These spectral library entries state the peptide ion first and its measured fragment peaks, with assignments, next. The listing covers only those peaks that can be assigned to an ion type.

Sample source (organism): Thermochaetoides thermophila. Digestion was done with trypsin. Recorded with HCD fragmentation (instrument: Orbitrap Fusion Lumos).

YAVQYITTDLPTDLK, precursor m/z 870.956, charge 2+
207.113 32 a2
228.134 35 int. VQ
235.108 79 b2
260.197 14 y2
264.134 10 int. QY-28
292.129 13 int. QY
299.172 13 int. AVQ
314.135 17 int. PTD
318.130 9 int. TTD
334.176 21 b3
375.224 8 y3
391.198 13 int. VQY
427.219 13 int. TDLP
431.214 7 int. ITTD
462.235 21 b4
555.314 10 y5-18
573.324 99 y5
597.304 7 a5
625.297 16 b5
686.409 40 y6
695.367 8 y12-18^2+
738.383 7 b6
801.435 18 y7
902.481 31 y8
985.522 7 y9-18
1003.530 100 y9
1116.613 77 y10
1279.677 79 y11
1390.709 17 y12-17
1407.736 21 y12
Chance of being right: 99%

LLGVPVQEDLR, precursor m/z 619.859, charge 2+
197.128 2 int. VP
199.180 18 a2
227.175 17 b2
270.181 3 int. LGV
284.197 29 b3
288.203 12 y2
355.270 15 a4
383.265 3 b4
428.729 11 y7^2+
569.256 3 int. PVQED
660.331 5 y5
759.398 3 y6
856.451 100 y7
1012.540 22 y9
Chance of being right: 99%